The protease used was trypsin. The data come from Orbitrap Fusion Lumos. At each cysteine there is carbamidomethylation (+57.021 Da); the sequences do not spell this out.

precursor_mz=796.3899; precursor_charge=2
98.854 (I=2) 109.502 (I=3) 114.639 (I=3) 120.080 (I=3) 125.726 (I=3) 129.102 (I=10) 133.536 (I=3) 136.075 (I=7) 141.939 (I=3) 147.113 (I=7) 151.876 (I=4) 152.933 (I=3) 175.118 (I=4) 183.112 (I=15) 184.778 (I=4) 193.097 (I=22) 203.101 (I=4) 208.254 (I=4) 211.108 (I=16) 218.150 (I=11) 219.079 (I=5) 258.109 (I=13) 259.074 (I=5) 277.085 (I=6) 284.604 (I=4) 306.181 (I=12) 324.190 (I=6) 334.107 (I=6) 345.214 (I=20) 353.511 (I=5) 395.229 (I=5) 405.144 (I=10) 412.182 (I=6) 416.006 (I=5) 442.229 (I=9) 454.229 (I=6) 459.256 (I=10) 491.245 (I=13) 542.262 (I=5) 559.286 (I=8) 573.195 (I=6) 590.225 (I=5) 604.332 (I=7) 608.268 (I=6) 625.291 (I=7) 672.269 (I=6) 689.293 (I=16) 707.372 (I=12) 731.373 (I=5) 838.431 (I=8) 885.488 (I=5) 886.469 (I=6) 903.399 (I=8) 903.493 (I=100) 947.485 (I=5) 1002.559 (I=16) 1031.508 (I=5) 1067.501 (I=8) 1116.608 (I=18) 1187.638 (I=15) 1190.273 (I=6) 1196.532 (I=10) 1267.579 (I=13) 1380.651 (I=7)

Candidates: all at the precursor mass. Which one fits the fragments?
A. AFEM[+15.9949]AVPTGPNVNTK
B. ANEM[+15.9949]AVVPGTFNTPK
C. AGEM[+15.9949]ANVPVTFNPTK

AGEM[+15.9949]ANVPVTFNPTK, choice C.

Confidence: firm
Explained peaks: 120.080 [F immonium]; 129.102 [y1-18]; 147.113 [y1]; 219.079 [internal M[+15.9949]A]; 258.109 [b3]; 259.074 [internal EM[+15.9949]-18]; 277.085 [internal EM[+15.9949]]; 334.107 [internal GEM[+15.9949]]; 345.214 [y3]; 405.144 [b4]; 412.182 [b5-64]; 442.229 [y4-17]; 459.256 [y4]; 559.286 [internal PVTFN]; 573.195 [b6-17]; 590.225 [b6]; 625.291 [b7-64]; 672.269 [b7-17]; 689.293 [b7]; 707.372 [y6]; 885.488 [y8-18]; 886.469 [y8-17]; 903.493 [y8]; 1002.559 [y9]; 1116.608 [y10]; 1187.638 [y11]